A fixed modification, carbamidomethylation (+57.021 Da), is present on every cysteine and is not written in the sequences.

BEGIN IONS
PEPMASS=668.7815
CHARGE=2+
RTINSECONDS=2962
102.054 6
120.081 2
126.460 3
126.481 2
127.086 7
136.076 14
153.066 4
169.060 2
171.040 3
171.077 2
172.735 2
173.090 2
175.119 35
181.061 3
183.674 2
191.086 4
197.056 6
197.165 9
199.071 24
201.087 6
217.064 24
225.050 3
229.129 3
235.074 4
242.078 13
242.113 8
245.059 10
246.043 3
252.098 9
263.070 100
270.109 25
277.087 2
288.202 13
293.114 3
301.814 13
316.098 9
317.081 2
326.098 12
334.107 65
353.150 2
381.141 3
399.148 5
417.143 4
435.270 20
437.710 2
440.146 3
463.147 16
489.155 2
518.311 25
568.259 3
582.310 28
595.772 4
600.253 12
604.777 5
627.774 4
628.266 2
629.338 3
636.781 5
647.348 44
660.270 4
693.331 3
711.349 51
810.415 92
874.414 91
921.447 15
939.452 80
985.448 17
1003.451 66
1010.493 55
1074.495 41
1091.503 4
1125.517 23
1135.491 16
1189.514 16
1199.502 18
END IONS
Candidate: M(+15.99)DAEYEM(+15.99)FLR
Match confidence: very high, 99%
Modifications: oxidation on M1 and oxidation on M7; Elemental formula: C57H85N13O20S2; Theoretical neutral mass: 1335.5475 Da; Precursor error: +0.7 ppm; Backbone bonds with an ion: 9 of 9; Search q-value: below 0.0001; Protein: 60S ribosomal export protein NMD3 (SMACR_03749, A0A8S8ZFV9); Measured neutral mass: 1335.548 Da; Order taken from the database: none
Ion assignments:
175.119: y(1)
288.202: y(2)
435.270: y(3)
582.310: y(4)
711.349: y(5)
874.414: y(6)
437.710: y(6)^2
1003.451: y(7)
1074.495: y(8)
1189.514: y(9)
263.070: b(2)
334.107: b(3)
463.147: b(4)
518.311: y(4)-64
647.348: y(5)-64
693.331: y(5)-18
810.415: y(6)-64
939.452: y(7)-64
985.448: y(7)-18
1010.493: y(8)-64
1125.517: y(9)-64
199.071: b(2)-64
245.059: b(2)-18
270.109: b(3)-64
316.098: b(3)-18
399.148: b(4)-64
235.074: a(2)
636.781: prec-64^2
660.270: prec-17^2
173.090: int(AE-28)
201.087: int(AE)
277.087: int(EM(+15.99))
293.114: int(EY)
440.146: int(YEM(+15.99))
102.054: immonium E
120.081: immonium F
136.076: immonium Y

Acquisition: Sample: Sordaria macrospora. Sample conditions: strain: R19027 (wild type); genotype: wild type; genome: PRJNA391581; material: mycelium; time: 7 days; medium: BMM liquid medium; method: trypsin digestion, pH 8. The digesting enzyme was trypsin.